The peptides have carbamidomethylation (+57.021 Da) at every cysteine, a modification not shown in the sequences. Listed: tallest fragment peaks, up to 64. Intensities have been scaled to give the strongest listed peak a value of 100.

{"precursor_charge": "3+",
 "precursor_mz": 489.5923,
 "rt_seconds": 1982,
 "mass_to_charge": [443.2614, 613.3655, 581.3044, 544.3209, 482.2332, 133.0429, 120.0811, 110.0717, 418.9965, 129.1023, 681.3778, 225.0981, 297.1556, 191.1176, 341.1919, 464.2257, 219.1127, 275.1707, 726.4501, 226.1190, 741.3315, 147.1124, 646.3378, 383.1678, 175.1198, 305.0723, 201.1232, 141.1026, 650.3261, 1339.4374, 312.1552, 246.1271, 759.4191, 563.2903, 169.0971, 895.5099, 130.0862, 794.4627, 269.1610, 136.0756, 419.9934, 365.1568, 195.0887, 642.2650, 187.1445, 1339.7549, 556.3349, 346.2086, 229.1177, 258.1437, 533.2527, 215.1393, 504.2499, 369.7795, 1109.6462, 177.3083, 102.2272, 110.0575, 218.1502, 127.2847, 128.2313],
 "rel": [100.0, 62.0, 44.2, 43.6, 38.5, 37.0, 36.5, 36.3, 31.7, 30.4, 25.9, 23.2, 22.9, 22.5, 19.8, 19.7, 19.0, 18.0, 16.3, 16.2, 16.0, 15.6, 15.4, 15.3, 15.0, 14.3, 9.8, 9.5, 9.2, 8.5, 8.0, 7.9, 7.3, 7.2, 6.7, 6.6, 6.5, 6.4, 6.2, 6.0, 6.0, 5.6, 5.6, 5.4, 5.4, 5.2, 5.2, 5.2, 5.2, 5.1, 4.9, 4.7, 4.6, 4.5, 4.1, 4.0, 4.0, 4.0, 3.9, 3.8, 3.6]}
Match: SHGTVVCIGLPAGAK (90%)
Molecular formula: C63H107N19O19S
Calculated monoisotopic mass: 1465.7711 Da
Measured neutral mass: 1465.755 Da
Order not fixed by the main ion series: S1-H2, G3-T4, G9-L10
Ion assignments:
* 110.07 = imm. H
* 129.10 = y1-H2O
* 130.09 = y1-NH3
* 133.04 = imm. C(cam)
* 141.10 = internal PA-CO
* 147.11 = y1
* 169.10 = internal PA
* 195.09 = internal HG
* 201.12 = y2-NH3
* 218.15 = y2
* 225.10 = b2
* 226.12 = internal PAG
* 258.14 = y3-NH3
* 275.17 = y3
* 297.16 = internal PAGA
* 346.21 = y4
* 365.16 = b4-H2O
* 383.17 = b4
* 443.26 = y5
* 464.23 = b5-H2O
* 482.23 = b5
* 563.29 = b6-H2O
* 581.30 = b6
* 613.37 = y7
* 681.38 = y14-H2O++
* 726.45 = y8
* 741.33 = b7

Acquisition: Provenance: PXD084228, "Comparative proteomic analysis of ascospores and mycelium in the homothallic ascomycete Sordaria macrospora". Organism(s): Sordaria macrospora. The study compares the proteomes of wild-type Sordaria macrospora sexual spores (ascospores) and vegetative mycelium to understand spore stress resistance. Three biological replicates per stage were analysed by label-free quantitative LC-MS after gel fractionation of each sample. The digesting enzyme was trypsin. Fragmentation: HCD; instrument: Q Exactive HF.